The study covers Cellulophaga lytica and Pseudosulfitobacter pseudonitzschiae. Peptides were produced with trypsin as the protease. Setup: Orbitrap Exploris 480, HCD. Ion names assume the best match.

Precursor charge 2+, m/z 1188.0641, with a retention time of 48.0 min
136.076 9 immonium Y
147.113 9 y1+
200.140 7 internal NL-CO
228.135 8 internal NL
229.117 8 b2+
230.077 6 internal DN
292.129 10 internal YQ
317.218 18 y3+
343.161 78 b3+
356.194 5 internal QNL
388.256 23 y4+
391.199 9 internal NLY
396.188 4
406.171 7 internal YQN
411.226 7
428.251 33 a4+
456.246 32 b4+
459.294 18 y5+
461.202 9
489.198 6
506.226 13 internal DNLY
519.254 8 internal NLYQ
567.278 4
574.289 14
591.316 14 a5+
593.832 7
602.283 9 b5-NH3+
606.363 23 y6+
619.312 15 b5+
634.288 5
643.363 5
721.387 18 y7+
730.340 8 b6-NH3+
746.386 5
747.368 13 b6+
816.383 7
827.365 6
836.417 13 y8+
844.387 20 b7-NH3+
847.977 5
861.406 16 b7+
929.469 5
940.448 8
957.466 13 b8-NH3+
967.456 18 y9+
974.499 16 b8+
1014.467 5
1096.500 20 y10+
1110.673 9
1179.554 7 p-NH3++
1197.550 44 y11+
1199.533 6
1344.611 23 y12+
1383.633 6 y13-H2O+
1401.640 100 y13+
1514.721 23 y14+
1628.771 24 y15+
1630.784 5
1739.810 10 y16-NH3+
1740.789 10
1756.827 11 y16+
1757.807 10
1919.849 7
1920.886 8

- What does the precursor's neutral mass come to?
  2374.114 Da, the result of (m/z minus 1.00728) times 2.

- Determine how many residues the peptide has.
  Residues: 21.

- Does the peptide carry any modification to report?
  No, none to report.

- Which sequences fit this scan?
  * LDNLYQNLGFTEMDDFAAGIK, 99%

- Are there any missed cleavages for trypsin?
  No missed sites.

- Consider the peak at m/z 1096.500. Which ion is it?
  The m/z 1096.500 peak is y10+, meaning the last 10 residues (EMDDFAAGIK), charge 1+.

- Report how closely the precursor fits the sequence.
  Taking 1188.0648 as the calculated m/z, the error equals -0.6 ppm.